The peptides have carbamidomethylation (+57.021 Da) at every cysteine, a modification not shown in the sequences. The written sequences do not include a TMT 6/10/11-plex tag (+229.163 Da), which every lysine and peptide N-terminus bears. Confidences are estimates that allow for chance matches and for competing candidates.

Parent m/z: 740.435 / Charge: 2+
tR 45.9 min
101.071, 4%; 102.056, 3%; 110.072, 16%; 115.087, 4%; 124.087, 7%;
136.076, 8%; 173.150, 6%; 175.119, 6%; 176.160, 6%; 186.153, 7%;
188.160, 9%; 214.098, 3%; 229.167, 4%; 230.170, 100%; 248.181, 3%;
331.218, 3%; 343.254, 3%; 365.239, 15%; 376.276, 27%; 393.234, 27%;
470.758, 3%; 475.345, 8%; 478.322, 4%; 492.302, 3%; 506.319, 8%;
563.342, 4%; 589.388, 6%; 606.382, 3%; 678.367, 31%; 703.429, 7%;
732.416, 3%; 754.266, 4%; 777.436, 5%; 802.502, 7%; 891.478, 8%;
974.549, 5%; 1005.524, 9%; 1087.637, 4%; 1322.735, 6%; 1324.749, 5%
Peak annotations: 376.276 [y1] | 475.345 [y2] | 589.388 [y3] | 703.429 [y4] | 802.502 [y5] | 974.549 [y7] | 1087.637 [y8] | 393.234 [b1] | 506.319 [b2] | 563.342 [b3] | 678.367 [b4] | 777.436 [b5] | 891.478 [b6] | 1005.524 [b7] | 365.239 [a1] | 478.322 [a2] | 136.076 [Imm-Y] | 230.170 [cleaved tag]
Shortlist:
1) YLGDVNNVK 99%
Mods: only the fixed ones
Formula: C61[13C]8H112N14[15N]2O19
Calculated monoisotopic mass: 1478.8499 Da
Bonds covered: 8 of 8
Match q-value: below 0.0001
Protein match: Ectonucleotide pyrophosphatase/phosphodiesterase family member 1 (Enpp1, P06802)
Protein positions: 422-430

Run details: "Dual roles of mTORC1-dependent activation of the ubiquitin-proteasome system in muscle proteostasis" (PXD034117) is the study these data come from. Organism of origin: Mus musculus. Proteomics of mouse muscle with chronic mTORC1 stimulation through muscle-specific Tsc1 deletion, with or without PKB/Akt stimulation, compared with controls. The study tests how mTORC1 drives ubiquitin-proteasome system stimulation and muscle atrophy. Recorded for this sample: material: skeletal muscle. Protein digestion was performed with trypsin. The peptides were measured on Q Exactive HF.